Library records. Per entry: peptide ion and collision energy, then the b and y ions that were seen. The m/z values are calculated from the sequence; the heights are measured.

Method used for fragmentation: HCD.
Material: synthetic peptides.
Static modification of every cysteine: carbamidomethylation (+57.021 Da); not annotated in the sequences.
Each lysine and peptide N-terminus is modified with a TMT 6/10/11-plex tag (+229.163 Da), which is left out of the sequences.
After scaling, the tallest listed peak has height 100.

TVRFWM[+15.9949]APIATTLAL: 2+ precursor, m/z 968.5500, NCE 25
BEGIN PEAKS
1) 132.102 / 1 <y1>
2) 203.139 / 5 <y2>
3) 316.223 / 3 <y3>
4) 331.218 / 2 <b1>
5) 417.271 / 3 <y4>
6) 430.286 / 2 <b2>
7) 518.318 / 4 <y5>
8) 569.307 / 1 <b7²⁺>
9) 586.387 / 1 <b3>
10) 589.356 / 2 <y6>
11) 617.834 / 2 <b8²⁺>
12) 674.376 / 9 <b9²⁺>
13) 709.894 / 20 <b10²⁺>
14) 733.456 / 2 <b4>
15) 760.418 / 28 <b11²⁺>
16) 799.492 / 6 <y8>
17) 810.942 / 65 <b12²⁺>
18) 867.484 / 79 <b13²⁺>
19) 870.529 / 2 <y9>
20) 903.003 / 100 <b14²⁺>
21) 919.535 / 2 <b5>
22) 1066.571 / 4 <b6>
23) 1137.608 / 8 <b7>
24) 1347.745 / 5 <b9>
25) 1418.782 / 5 <b10>
26) 1519.829 / 2 <b11>
27) 1620.877 / 2 <b12>
END PEAKS

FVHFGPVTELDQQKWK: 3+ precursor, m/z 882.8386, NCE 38
BEGIN PEAKS
1) 307.187 / 7 <b3²⁺>
2) 376.276 / 33 <y1>
3) 377.239 / 100 <b1>
4) 380.721 / 2 <b4²⁺>
5) 409.232 / 10 <b5²⁺>
6) 457.758 / 3 <b6²⁺>
7) 460.310 / 3 <y3²⁺>
8) 476.307 / 72 <b2>
9) 507.292 / 1 <b7²⁺>
10) 562.355 / 25 <y2>
11) 588.369 / 9 <y5²⁺>
12) 613.366 / 51 <b3>
13) 645.882 / 2 <y6²⁺>
14) 702.424 / 2 <y7²⁺>
15) 736.393 / 1 <b11²⁺>
16) 760.434 / 14 <b4>
17) 766.945 / 1 <y8²⁺>
18) 817.456 / 16 <b5>
19) 919.613 / 9 <y3>
20) 944.041 / 2 <y12²⁺>
21) 1013.577 / 3 <b7>
22) 1017.575 / 4 <y13²⁺>
23) 1047.672 / 3 <y4>
24) 1175.730 / 5 <y5>
25) 1243.667 / 2 <b9>
26) 1290.757 / 4 <y6>
27) 1403.841 / 3 <y7>
28) 1471.778 / 4 <b11>
29) 1532.884 / 2 <y8>
30) 1633.931 / 3 <y9>
END PEAKS

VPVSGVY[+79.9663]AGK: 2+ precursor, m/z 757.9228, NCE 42
BEGIN PEAKS
1) 329.239 / 100 <b1>
2) 376.276 / 19 <y1>
3) 426.291 / 10 <b2>
4) 433.297 / 32 <y2>
5) 504.334 / 27 <y3>
6) 525.360 / 10 <b3>
7) 612.392 / 5 <b4>
8) 669.413 / 5 <b5>
9) 747.364 / 23 <y4>
10) 768.482 / 4 <b6>
11) 846.432 / 5 <y5>
12) 903.454 / 13 <y6>
13) 990.486 / 19 <y7>
14) 1089.554 / 3 <y8>
15) 1139.570 / 1 <b9>
16) 1186.607 / 18 <y9>
END PEAKS